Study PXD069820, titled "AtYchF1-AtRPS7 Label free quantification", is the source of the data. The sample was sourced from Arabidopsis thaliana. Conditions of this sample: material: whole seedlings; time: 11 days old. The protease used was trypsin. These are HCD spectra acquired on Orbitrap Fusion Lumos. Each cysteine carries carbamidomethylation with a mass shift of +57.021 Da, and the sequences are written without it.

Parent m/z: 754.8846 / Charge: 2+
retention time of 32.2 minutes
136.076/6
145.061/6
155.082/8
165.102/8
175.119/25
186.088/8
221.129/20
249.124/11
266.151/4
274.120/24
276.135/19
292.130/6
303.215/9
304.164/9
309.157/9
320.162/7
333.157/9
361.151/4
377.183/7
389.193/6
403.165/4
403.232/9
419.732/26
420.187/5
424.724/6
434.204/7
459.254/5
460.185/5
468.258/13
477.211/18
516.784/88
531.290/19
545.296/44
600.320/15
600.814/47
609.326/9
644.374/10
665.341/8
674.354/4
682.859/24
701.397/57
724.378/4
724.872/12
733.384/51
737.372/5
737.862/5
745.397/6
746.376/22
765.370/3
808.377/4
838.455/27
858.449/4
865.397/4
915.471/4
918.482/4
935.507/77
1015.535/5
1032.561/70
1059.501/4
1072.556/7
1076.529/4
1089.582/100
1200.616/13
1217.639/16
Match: (+43.01)-TFQGPPHGIQVER - 90%
Modifications: carbamylation on the N-terminus
Formula: C66H101N21O20
Precursor mass error: +1.0 ppm
Matched intensity: 80%
Bonds covered: 12 of 12
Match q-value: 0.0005
Order not fixed by the main ion series: none
Peak identities:
175.119: y1
304.164: y2
403.232: y3
531.290: y4
644.374: y5
701.397: y6
838.455: y7
419.732: y7++
935.507: y8
468.258: y8++
1032.561: y9
516.784: y9++
1089.582: y10
545.296: y10++
1217.639: y11
609.326: y11++
682.859: y12++
145.061: b1
292.130: b2
420.187: b3
477.211: b4
808.377: b7
865.397: b8
918.482: y8-NH3
459.254: y8-H2O++
1015.535: y9-NH3
1072.556: y10-NH3
1200.616: y11-NH3
600.320: y11-H2O++
600.814: y11-NH3++
274.120: b2-H2O
403.165: b3-NH3
460.185: b4-NH3
746.376: precursor-NH3++
155.082: int. GP
186.088: int. QG
276.135: int. FQ
333.157: int. FQG
389.193: int. GPPH